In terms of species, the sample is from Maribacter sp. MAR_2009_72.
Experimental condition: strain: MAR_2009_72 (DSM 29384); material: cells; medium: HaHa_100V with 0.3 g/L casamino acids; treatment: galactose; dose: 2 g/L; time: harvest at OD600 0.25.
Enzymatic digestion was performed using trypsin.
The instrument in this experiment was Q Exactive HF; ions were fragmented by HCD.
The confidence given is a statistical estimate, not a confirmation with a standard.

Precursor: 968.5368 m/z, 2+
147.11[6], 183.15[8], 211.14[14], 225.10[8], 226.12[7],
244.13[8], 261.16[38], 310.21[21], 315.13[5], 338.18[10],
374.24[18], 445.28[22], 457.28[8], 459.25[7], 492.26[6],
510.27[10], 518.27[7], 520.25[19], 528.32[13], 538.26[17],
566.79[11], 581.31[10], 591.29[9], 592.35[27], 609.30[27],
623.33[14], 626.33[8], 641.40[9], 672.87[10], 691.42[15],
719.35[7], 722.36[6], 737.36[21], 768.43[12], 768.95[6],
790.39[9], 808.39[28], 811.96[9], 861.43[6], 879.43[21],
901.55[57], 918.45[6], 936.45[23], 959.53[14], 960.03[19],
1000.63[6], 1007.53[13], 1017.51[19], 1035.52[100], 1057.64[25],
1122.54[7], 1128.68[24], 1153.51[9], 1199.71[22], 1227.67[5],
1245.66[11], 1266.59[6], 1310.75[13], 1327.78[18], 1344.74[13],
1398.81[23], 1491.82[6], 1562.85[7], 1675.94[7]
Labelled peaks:
mz,ion
147.11,y1 +K
261.16,y2 +N
374.24,y3 +I
445.28,y4 +A
592.35,y5 +F
691.42,y6 +V
901.55,y8 +PI
1000.63,y9 +V
1057.64,y10 +G
1128.68,y11 +A
1199.71,y12 +A
1327.78,y13 +Q
1398.81,y14 +A
768.43,y15++ +H
811.96,y16++ +S
538.26,b5
609.30,b6 +A
737.36,b7 +Q
808.39,b8 +A
879.43,b9 +A
936.45,b10 +G
1035.52,b11 +V
518.27,b11++
566.79,b12++ +P
1245.66,b13 +I
623.33,b13++
1344.74,b14 +V
672.87,b14++
1562.85,b16 +FA
244.13,y2-NH3
1310.75,y13-NH3
520.25,b5-H2O
591.29,b6-H2O
719.35,b7-H2O
790.39,b8-H2O
861.43,b9-H2O
918.45,b10-H2O
1017.51,b11-H2O
510.27,a5
1007.53,a11
959.53,precursor-H2O++
960.03,precursor-NH3++
183.15,int PI-CO
211.14,int PI
225.10,int SH
310.21,int VPI
338.18,int ISH
457.28,int PIVF
528.32,int PIVFA
641.40,int PIVFAI
Putative peptide: EAISHAQAAGVPIVFAINK (very high, 99%)
Modifications: none; Elemental formula: C88H142N24O25; Bond coverage: 16 of 18; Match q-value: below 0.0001; Measured neutral mass: 1935.059 Da; Order not shown by the fragments: E1-I3